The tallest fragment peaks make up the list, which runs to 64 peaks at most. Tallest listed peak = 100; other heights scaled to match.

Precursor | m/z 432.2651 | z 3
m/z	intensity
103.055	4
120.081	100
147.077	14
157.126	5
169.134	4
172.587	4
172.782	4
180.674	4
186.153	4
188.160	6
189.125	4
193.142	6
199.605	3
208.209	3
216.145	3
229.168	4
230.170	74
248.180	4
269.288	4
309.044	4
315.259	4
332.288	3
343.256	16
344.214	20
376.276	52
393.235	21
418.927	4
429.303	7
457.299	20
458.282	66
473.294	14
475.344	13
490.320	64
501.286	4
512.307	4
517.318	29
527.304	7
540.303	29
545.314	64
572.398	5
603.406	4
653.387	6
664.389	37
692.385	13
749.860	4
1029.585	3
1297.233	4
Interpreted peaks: 376.28 = y1+ +K[TMT6plex]; 490.32 = y2+ +N; 603.41 = y3+ +I; 343.26 = b1+ +[TMT6plex]-L; 458.28 = b2+ +D; 545.31 = b3+ +S; 692.39 = b4+ +F; 473.29 = y2-NH3+; 527.30 = b3-H2O+; 315.26 = a1+; 517.32 = a3+; 664.39 = a4+; 120.08 = imm(F); 230.17 = cleaved tag
Sequence: [TMT6plex]-LDSFINK[TMT6plex] (99%)
Modified residues: a TMT 6/10/11-plex tag on the N-terminus and a TMT 6/10/11-plex tag on K7
Formula: C54[13C]8H101N11[15N]2O16
Theoretical neutral mass: 1293.7698 Da
Bond coverage: 6 of 6
Organism: Mus musculus

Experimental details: This sample is of Mus musculus origin. Recorded for this sample: material: skeletal muscle. Peptides were produced with trypsin as the protease. Instrument of acquisition: Q Exactive HF.